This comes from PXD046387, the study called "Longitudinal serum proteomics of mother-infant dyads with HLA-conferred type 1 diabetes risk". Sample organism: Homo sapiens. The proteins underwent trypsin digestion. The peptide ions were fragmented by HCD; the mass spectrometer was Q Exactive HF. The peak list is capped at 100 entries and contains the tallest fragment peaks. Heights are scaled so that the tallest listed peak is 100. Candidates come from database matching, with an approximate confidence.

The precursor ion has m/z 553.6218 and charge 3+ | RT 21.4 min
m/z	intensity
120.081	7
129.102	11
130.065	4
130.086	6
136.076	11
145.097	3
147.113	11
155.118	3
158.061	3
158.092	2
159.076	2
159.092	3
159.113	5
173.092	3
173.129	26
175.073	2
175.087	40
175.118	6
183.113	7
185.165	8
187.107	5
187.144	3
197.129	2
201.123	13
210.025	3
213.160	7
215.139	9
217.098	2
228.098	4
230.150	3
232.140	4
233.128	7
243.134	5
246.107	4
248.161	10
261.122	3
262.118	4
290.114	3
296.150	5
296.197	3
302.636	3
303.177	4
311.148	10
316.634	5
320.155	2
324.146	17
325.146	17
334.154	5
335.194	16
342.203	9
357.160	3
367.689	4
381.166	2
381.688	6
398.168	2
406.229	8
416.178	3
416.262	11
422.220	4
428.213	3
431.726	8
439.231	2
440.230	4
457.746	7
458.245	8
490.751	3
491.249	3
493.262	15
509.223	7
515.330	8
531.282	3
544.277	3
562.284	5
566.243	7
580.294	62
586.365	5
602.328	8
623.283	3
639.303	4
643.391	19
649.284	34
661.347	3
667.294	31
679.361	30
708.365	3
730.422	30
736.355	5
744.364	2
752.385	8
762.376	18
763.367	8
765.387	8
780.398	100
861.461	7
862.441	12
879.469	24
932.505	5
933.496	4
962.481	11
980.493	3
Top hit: HWGQGTLVTVSSASTK (99%)
Formula: C72H115N21O24; Theoretical neutral mass: 1657.8424 Da; Explained intensity: 55%; Bonds covered: 14 of 15; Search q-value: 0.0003; Neutral mass: 1657.844 Da
Assigned peaks:
ion	m/z
y1	147.113
y2	248.161
y3	335.194
y4	406.229
y5	493.262
y6	580.294
y7	679.361
y9	879.469
b2	324.146
b3	381.166
b4	509.223
b5	566.243
b6	667.294
b6++	334.154
b8++	440.230
b9	980.493
b9++	490.751
y1-H2O	129.102
y1-NH3	130.086
y2-H2O	230.150
y3-H2O++	159.092
y6-H2O	562.284
y7-H2O	661.347
y9-H2O	861.461
y9-NH3	862.441
y9-NH3++	431.726
y15-H2O++	752.385
b4-H2O++	246.107
b6-H2O	649.284
b6-H2O++	325.146
b7-H2O	762.376
b7-H2O++	381.688
b9-H2O	962.481
b10-H2O++	531.282
a2	296.150
a6	639.303
GT internal	159.076
VS-CO internal	159.113
VT-CO internal	173.129
SS internal	175.073
VT-H2O internal	183.113
LV-CO internal	185.165
VS internal	187.107
TL-CO internal	187.144
TL-H2O internal	197.129
VT internal	201.123
LV internal	213.160
TL internal	215.139
b9++ iso1	491.249